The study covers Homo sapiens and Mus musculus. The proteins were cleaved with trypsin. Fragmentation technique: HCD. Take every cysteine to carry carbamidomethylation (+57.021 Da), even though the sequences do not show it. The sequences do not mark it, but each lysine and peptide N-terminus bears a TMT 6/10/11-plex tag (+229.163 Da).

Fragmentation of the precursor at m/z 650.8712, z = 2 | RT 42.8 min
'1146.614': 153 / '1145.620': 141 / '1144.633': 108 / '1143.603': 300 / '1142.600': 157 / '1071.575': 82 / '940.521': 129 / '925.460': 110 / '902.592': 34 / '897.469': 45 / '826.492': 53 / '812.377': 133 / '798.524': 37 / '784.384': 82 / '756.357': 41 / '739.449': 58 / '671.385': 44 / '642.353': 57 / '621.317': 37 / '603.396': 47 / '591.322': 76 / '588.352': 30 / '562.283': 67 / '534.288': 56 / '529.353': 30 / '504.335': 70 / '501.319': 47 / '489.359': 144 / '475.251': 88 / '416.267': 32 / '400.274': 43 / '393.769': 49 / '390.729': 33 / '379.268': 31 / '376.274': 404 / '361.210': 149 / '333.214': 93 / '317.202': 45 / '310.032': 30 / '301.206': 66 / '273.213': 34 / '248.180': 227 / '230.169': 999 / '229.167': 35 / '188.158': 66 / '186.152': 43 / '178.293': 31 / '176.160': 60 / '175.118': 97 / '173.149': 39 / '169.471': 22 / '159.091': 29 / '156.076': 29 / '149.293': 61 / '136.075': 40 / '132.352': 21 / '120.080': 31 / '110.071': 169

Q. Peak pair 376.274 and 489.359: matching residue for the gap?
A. The interval measures 113.085 and matches leucine or isoleucine (L/I), residue mass 113.084.

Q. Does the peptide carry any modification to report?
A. No, there is none to report.

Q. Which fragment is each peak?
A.
m/z 136.075: imm. Y
m/z 230.169: whole tag
m/z 333.214: a1
m/z 361.210: b1
m/z 376.274: y1
m/z 475.251: b2
m/z 489.359: y2
m/z 534.288: a3
m/z 562.283: b3
m/z 642.353: precursor-NH3^2
m/z 739.449: y4
m/z 784.384: a5
m/z 812.377: b5
m/z 826.492: y5
m/z 897.469: a6
m/z 925.460: b6
m/z 940.521: y6

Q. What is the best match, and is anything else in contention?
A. MNSSYIK (fairly high, 95%)

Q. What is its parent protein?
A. Transcriptional regulator ATRX (Atrx, Q61687, Mus musculus), residues 367 to 373.

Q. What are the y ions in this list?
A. y1, y2, y4, y5 and y6.